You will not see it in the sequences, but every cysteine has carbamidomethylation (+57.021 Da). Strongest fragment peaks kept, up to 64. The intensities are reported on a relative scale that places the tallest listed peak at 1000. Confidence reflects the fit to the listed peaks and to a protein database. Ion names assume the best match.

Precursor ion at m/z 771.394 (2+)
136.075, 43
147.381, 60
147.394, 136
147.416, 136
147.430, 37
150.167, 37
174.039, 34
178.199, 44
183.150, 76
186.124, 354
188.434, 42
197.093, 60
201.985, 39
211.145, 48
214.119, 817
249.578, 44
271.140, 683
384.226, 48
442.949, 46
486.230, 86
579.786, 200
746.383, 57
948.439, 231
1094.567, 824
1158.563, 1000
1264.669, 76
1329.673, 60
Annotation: 183.150 int(LP-CO) | 186.124 a2 | 197.093 b2-NH3 | 211.145 int(LP) | 214.119 b2 | 271.140 b3 | 384.226 b4 | 486.230 y4 | 579.786 y10^2 | 1094.567 y10-CH4SO | 1158.563 y10 | 1264.669 y12-CH4SO
Likeliest peptide: NVGLPIAM[Oxidation]MLHSDK - 0.45; NVGLPIAMM[Oxidation]LHSDK - 0.45
The doubt is over which residue is modified.
Neutral mass: 1540.773 Da

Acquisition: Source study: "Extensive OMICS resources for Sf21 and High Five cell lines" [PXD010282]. Organisms in this study: Spodoptera frugiperda and Trichoplusia ni. Recorded for this sample: strain: High Five; material: cells; extract: tryptic peptides, high pH reversed-phase prefractionated; method: MaxQuant Andromeda peak list, HCD FTMS. For digestion, trypsin was used. These are deconvoluted peaks, so an ion of higher charge, the precursor included, can appear at its 1+ m/z.